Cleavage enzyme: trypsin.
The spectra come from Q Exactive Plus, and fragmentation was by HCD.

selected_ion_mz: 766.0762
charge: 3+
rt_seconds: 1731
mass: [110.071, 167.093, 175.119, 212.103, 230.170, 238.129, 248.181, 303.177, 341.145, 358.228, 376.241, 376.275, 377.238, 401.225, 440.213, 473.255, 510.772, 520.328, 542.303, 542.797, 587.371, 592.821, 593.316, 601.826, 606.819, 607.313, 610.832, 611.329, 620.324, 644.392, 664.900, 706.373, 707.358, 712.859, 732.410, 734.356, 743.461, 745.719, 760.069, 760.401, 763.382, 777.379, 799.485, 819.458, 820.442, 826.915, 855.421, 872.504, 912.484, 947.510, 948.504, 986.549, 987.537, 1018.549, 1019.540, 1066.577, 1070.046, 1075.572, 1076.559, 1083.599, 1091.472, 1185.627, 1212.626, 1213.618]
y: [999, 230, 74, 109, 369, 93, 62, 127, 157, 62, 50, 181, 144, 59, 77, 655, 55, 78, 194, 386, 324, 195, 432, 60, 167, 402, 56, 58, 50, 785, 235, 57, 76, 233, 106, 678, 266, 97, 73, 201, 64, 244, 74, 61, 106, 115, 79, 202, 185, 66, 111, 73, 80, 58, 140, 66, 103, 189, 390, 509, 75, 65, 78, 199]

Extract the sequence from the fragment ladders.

The precursor appears at m/z 766.0762 with charge 3+; its neutral mass is 2295.207 Da.

With water plus a proton (19.018) as the starting point, the y ladder from the C-terminus reads:
y1 376.275: +357.257 = K(+229.16)
y3 587.371: +211.096 = a mass that would fit N + P
y4 644.392: +57.021 = G
y5 743.461: +99.069 = V
y6 872.504: +129.043 = E
y7 986.549: +114.045 = N
y8 1083.599: +97.050 = P
Going from the last y ion to the whole peptide (MH+): 1212.62 = unidentified residues

b ladder, starting at 1.007 for a proton, read from the N-terminus:
b? 358.228: +357.221 = a mass that would fit Q, or A + G, after taking off the terminal +229.16
b? 473.255: +115.027 = perhaps D
b? 620.324: +147.069 = F
b? 707.358: +87.034 = S
b? 820.442: +113.084 = L/I
b? 948.504: +128.062 = Q
b? 1019.540: +71.036 = A
b? 1076.559: +57.019 = G
b? 1213.618: +137.059 = H

Putting the steps together: [357.221][115.027]FSLQAGHPNEVG[211.096]K(tmt). This is not a full sequence. Leu and Ile weigh the same, so both are written L.

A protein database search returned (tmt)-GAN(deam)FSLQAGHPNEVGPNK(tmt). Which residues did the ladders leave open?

(tmt)-GA weighs 357.222, for the gap of 357.221.
N(deam) weighs 115.027, for the gap of 115.027.
PN weighs 211.096, for the gap of 211.096.
The whole peptide comes to 2295.201 Da, against 2295.207 measured.

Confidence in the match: high, 99%
Explained peaks:
  376.275 y1
  587.371 y3
  644.392 y4
  743.461 y5
  872.504 y6
  986.549 y7
  1083.599 y8
  542.303 y8^2+
  610.832 y9^2+
  912.484 y15^2+
  358.228 b2
  473.255 b3
  620.324 b4
  707.358 b5
  820.442 b6
  948.504 b7
  1019.540 b8
  1076.559 b9
  1213.618 b10
  607.313 b10^2+
  712.859 b12^2+
  777.379 b13^2+
  826.915 b14^2+
  855.421 b15^2+
  1066.577 y8-NH3
  601.826 y9-H2O^2+
  1185.627 a10
  760.069 precursor-H2O^3+
  760.401 precursor-NH3^3+
  212.103 internal PN
  341.145 internal PNE
  440.213 internal PNEV
  110.071 imm(H)
  230.170 cleaved tag
  611.329 y9^2+ M+1